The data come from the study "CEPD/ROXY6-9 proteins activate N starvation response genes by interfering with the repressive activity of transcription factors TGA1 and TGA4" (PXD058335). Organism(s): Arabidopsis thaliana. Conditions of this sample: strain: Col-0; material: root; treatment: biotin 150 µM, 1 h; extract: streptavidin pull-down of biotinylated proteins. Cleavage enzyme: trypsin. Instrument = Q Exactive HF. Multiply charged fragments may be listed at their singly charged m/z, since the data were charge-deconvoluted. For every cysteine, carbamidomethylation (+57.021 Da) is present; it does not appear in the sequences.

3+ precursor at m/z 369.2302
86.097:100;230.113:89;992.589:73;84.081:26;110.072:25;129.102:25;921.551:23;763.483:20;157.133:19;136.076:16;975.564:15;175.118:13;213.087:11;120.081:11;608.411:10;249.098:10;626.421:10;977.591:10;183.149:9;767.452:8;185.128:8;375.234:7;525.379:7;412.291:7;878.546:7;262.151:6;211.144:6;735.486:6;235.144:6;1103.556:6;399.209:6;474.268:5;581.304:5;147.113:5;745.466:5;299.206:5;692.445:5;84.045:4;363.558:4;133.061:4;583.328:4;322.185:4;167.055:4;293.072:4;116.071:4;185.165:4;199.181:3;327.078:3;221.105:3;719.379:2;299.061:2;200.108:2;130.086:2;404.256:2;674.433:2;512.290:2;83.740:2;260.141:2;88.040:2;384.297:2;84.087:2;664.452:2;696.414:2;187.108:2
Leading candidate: KPLALALHSR, probability 90%
Modified residues: none; Formula: C50H88N16O12; Mass error: -7.2 ppm; Explained intensity: 30%; Bond coverage: 8 of 9; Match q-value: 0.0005; Residues whose order the peaks leave open: P2-L3
Identified fragments: 175.118 [y1], 262.151 [y2], 399.209 [y3], 200.108 [y3++], 512.290 [y4], 583.328 [y5], 696.414 [y6], 767.452 [y7], 977.591 [y9], 363.558 [p-NH3+++], 322.185 [int ALH], 84.081 [Imm-K-NH3], 86.097 [Imm-L/I], 110.072 [Imm-H]